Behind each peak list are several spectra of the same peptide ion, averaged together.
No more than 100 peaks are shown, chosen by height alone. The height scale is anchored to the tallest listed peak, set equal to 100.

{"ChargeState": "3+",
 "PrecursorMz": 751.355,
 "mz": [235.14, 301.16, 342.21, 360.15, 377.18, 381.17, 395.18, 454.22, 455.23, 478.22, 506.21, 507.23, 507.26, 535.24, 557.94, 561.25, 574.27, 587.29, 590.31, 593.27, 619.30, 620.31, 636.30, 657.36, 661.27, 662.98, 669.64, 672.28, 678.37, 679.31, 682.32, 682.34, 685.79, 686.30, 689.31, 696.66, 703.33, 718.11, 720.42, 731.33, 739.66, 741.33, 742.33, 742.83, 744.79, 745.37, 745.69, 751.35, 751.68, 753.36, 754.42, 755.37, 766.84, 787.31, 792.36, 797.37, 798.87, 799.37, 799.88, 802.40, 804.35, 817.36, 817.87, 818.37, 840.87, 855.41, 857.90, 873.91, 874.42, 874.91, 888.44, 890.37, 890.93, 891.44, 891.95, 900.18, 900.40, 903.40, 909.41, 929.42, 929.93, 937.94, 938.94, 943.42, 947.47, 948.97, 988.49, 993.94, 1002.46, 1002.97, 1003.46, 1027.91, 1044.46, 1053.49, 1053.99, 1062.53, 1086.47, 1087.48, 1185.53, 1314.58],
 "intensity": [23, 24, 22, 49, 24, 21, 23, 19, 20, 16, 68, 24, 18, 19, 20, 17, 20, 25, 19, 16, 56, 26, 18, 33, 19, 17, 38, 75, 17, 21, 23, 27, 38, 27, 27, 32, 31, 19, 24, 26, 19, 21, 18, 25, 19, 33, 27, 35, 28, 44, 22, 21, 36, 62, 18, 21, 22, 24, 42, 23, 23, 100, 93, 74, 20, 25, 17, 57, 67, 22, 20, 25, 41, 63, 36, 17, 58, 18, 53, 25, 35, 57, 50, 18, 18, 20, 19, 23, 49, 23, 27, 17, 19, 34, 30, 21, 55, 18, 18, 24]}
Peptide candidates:
1. FTEQLTAFEVWLDHGSEDK, very strong, 99%
Calculated monoisotopic mass: 2251.0433 Da
Intensity explained: 49%
Bond coverage: 15 of 18
Annotation: 478.22 (y4), 535.24 (y5), 672.28 (y6), 787.31 (y7), 900.40 (y8), 1086.47 (y9), 1185.53 (y10), 593.27 (y10++), 1314.58 (y11), 731.33 (y12++), 766.84 (y13++), 817.36 (y14++), 873.91 (y15++), 937.94 (y16++), 1002.46 (y17++), 506.21 (b4), 619.30 (b5), 1053.49 (b18++), 929.42 (y16-NH3++), 993.94 (y17-NH3++), 360.15 (b3-H2O), 703.33 (b6-NH3), 1044.46 (b18-H2O++), 745.69 (precursor-NH3+++), 751.35 (precursor+++), 507.23 (b4 iso1), 620.31 (b5 iso1), 751.68 (precursor+++ iso1), 817.87 (y14++ iso1), 818.37 (y14++ iso2), 874.42 (y15++ iso1), 874.91 (y15++ iso2), 929.93 (y16-NH3++ iso1), 1002.97 (y17++ iso1), 1003.46 (y17++ iso2), 1053.99 (b18++ iso1), 1087.48 (y9 iso1)

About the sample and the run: The analysed material came from Zea mays. Fragmented by CID.